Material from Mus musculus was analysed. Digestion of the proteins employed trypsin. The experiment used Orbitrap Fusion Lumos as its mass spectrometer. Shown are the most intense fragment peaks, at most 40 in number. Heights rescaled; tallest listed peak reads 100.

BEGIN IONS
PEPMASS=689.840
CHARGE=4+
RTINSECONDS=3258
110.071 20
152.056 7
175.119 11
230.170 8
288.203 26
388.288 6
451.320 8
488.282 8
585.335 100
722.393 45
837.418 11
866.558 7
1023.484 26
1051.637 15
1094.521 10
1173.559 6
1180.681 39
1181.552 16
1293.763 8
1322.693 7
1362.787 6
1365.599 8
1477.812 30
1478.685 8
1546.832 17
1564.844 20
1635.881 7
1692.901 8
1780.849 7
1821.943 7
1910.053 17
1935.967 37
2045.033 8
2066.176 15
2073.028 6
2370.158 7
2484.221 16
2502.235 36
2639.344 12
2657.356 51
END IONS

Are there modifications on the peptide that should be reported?
Yes: a TMTpro tag on the N-terminus, a TMTpro tag on K1 and phosphorylation on S7.

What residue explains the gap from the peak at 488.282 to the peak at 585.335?
Peak-to-peak difference 97.053; matches proline (P), residue mass 97.053.

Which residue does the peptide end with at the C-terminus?
Arginine, i.e. R.

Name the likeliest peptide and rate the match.
#1 [TMTpro]-K[TMTpro]EANELS[Phospho]DSAGEDHPAELR (secure)

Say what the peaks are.
175.12: y1; 288.20: y2; 488.28: y4; 585.34: y5; 722.39: y6; 837.42: y7; 1023.48: y9; 1094.52: y10; 1181.55: y11; 866.56: b2; 1051.64: b4; 1180.68: b5; 1293.76: b6; 1365.60: y13-H3PO4; 1478.69: y14-H3PO4; 1362.79: b7-H3PO4; 1477.81: b8-H3PO4; 1564.84: b9-H3PO4; 1635.88: b10-H3PO4; 1692.90: b11-H3PO4; 1821.94: b12-H3PO4; 110.07: imm H

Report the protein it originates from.
ATPase MORC2A (Morc2a, Q69ZX6), residues 769 to 787.

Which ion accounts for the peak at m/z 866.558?
Peak m/z 866.558 -> b2: the first 2 residues (KE), charge 1+.